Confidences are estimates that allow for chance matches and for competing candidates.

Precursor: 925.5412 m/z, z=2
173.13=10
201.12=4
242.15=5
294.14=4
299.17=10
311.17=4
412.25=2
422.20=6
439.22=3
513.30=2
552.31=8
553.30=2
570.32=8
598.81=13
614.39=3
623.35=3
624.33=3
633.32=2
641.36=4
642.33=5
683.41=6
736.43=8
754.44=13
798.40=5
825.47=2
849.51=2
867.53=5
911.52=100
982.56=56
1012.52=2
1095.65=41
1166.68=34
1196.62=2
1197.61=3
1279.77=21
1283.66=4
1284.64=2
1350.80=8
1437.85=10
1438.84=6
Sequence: GLQLSALALAPAEVQVLR selected as M+1 (90%)
Modified residues: none; Molecular formula: C83H145N23O24; Calculated mass: 1848.0833 Da; Explained intensity: 82%; Order not shown by the fragments: G1-Q3, P11-E13, V14-R18
Identified fragments:
173.13=10 = internal-LS-CO
201.12=4 = internal-LS
242.15=5 = internal-LQ
294.14=4 = ?
299.17=10 = b3+
311.17=4 = ?
412.25=2 = b4+
422.20=6 = ?
439.22=3 = ?
513.30=2 = ?
552.31=8 = b6-H2O+
553.30=2 = b6-NH3+
570.32=8 = b6+
598.81=13 = ?
614.39=3 = y5+
623.35=3 = ?
624.33=3 = ?
633.32=2 = ?
641.36=4 = ?
642.33=5 = ?
683.41=6 = b7+
736.43=8 = b8-H2O+
754.44=13 = b8+
798.40=5 = ?
825.47=2 = ?
849.51=2 = b9-H2O+
867.53=5 = b9+
911.52=100 = y8+
982.56=56 = y9+
1012.52=2 = ?
1095.65=41 = y10+
1166.68=34 = y11+
1196.62=2 = ?
1197.61=3 = ?
1279.77=21 = y12+
1283.66=4 = ?
1284.64=2 = ?
1350.80=8 = y13+
1437.85=10 = y14+
1438.84=6 = ?

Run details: Sample: Homo sapiens. Digestion of the proteins employed trypsin. Fragmentation was done with HCD.